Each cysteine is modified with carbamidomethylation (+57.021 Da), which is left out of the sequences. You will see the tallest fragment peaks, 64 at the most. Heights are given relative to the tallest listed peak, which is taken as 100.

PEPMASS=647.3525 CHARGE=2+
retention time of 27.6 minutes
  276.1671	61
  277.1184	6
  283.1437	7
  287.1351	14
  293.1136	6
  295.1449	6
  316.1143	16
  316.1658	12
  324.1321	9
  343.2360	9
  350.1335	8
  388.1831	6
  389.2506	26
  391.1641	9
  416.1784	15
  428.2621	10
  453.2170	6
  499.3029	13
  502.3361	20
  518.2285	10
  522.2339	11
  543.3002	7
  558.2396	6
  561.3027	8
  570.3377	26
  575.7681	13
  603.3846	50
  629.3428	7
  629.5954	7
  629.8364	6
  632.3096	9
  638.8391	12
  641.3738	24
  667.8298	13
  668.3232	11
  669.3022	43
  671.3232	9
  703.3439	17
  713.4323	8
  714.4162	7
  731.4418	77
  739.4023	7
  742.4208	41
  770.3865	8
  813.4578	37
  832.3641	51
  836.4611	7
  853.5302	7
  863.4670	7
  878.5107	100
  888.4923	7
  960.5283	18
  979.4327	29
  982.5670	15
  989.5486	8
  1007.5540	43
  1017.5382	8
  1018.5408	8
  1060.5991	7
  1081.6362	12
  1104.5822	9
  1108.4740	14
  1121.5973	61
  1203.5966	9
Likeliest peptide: VSFFATAAAPVGR (confidence 99%)
Monoisotopic mass: 1292.6877 Da | Mass error: +2.1 ppm | Bonds covered: 7 of 12 | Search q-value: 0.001 | Order not fixed by the main ion series: V1-F3, P10-R13
Fragment matches:
  276.1671	61 none
  277.1184	6 none
  283.1437	7 none
  287.1351	14 none
  293.1136	6 none
  295.1449	6 none
  316.1143	16 none
  316.1658	12 b3-H2O
  324.1321	9 none
  343.2360	9 none
  350.1335	8 none
  388.1831	6 none
  389.2506	26 none
  391.1641	9 none
  416.1784	15 none
  428.2621	10 y4
  453.2170	6 none
  499.3029	13 y5
  502.3361	20 none
  518.2285	10 none
  522.2339	11 none
  543.3002	7 none
  558.2396	6 none
  561.3027	8 none
  570.3377	26 y6
  575.7681	13 none
  603.3846	50 none
  629.3428	7 none
  629.5954	7 none
  629.8364	6 none
  632.3096	9 none
  638.8391	12 parent-NH3++
  641.3738	24 y7
  667.8298	13 none
  668.3232	11 none
  669.3022	43 none
  671.3232	9 none
  703.3439	17 none
  713.4323	8 none
  714.4162	7 none
  731.4418	77 none
  739.4023	7 none
  742.4208	41 y8
  770.3865	8 none
  813.4578	37 y9
  832.3641	51 none
  836.4611	7 none
  853.5302	7 none
  863.4670	7 none
  878.5107	100 none
  888.4923	7 none
  960.5283	18 y10
  979.4327	29 none
  982.5670	15 none
  989.5486	8 none
  1007.5540	43 none
  1017.5382	8 none
  1018.5408	8 none
  1060.5991	7 none
  1081.6362	12 none
  1104.5822	9 none
  1108.4740	14 none
  1121.5973	61 none
  1203.5966	9 none
Probable co-eluting peptide: TANEFQTLLTR [z=2] - y2 276.1671, b3 287.1351, y3 389.2506, b4 416.1784, y4 502.3361, y5 603.3846, y6 731.4418, y7 878.5107, y8 1007.5540, y9 1121.5973

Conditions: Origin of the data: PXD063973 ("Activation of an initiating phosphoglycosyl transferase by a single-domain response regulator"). Organism(s): Myxococcus xanthus DK 1622. Recorded for this sample: strain: DK1622 background; material: cells. Enzyme: trypsin. How were the spectra acquired? On Orbitrap Exploris 480, using HCD.